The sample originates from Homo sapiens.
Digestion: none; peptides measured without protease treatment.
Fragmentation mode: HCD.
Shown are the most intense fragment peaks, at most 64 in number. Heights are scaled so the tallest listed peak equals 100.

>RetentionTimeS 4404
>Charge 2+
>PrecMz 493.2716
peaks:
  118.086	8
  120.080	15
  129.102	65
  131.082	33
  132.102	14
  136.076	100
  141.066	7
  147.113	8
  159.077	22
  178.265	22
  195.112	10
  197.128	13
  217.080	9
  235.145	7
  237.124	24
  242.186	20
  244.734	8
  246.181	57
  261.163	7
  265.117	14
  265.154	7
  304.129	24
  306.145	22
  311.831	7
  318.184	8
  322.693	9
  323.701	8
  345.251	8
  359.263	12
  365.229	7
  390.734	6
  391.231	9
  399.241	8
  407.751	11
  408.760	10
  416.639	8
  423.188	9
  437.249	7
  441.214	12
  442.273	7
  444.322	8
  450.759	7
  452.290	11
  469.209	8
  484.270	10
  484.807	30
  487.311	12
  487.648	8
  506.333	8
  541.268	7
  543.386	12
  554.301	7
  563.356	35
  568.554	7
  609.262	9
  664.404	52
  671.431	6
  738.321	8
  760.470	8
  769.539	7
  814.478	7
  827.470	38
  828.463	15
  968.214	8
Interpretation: GTYTGFIKV, 99%
Modifications: none | Calculated monoisotopic mass: 984.5280 Da | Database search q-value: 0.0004 | Protein: Ras association domain-containing protein 5 (RASSF5, Q8WWW0) | Protein positions: 234-242 | Organism: Homo sapiens
Marked peaks:
118.09 → y1
120.08 → imm F
131.08 → a2
136.08 → imm Y
141.07 → b2-H2O
159.08 → b2
237.12 → internal-TY-CO
242.19 → internal-IK
246.18 → y2
265.12 → internal-TY
304.13 → b3-H2O
306.15 → internal-TGF
318.18 → internal-GFI
323.70 → y6-H2O^2
359.26 → y3
423.19 → b4
469.21 → internal-YTGF
484.27 → p-H2O^2
506.33 → y4
563.36 → y5
609.26 → b6-H2O
664.40 → y6
827.47 → y7